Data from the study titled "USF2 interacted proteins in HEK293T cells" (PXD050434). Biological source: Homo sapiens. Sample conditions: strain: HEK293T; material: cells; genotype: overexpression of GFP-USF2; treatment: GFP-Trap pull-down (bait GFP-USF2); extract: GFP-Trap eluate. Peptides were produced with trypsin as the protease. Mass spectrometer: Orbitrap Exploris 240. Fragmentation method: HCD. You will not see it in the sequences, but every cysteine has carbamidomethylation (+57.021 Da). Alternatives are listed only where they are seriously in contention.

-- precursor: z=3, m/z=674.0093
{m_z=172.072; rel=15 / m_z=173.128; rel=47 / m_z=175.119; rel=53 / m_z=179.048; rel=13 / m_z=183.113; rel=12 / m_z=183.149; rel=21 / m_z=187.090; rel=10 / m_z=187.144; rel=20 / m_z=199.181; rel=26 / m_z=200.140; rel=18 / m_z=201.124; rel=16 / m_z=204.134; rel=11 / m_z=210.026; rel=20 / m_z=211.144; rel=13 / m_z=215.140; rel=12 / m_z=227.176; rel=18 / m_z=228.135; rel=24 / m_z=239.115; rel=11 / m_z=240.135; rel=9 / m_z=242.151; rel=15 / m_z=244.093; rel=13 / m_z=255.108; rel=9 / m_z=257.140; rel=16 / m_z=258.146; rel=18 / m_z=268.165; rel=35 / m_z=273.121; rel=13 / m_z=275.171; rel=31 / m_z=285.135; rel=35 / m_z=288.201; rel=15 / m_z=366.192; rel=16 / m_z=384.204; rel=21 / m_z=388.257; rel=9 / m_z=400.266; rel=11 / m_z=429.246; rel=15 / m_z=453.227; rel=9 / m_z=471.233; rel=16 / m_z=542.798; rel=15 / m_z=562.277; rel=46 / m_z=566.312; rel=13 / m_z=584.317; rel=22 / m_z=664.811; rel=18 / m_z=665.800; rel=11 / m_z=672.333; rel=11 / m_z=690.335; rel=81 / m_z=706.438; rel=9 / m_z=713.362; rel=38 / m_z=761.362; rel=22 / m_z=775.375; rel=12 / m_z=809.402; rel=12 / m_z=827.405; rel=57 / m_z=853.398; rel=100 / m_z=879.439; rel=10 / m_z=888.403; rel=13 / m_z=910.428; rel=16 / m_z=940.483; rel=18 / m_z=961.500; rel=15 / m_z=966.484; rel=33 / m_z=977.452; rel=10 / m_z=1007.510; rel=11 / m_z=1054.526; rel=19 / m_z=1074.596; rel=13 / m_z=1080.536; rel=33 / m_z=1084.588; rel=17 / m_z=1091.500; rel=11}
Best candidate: HFVSLENLNLYQNCIR (99%)
PTMs: only the fixed ones
Formula: C89H138N26O26S
Error: +3.2 ppm
Intensity explained: 58%
Bonds covered: 13 of 15
Source protein: DISP complex protein LRCH3 (LRCH3, Q96II8)
Species: Homo sapiens
Peak labels:
  173.128 int SL-CO
  175.119 y1
  183.113 int SL-H2O
  200.140 int NL-CO
  201.124 int SL
  228.135 int NL
  244.093 int EN
  257.140 a2
  285.135 b2
  288.201 y2
  366.192 b3-H2O
  384.204 b3
  453.227 b4-H2O
  471.233 b4
  562.277 y4
  566.312 b5-H2O
  584.317 b5
  690.335 y5
  713.362 b6
  809.402 b7-H2O
  827.405 b7
  853.398 y6
  940.483 b8
  966.484 y7
  1054.526 b9
  1080.536 y8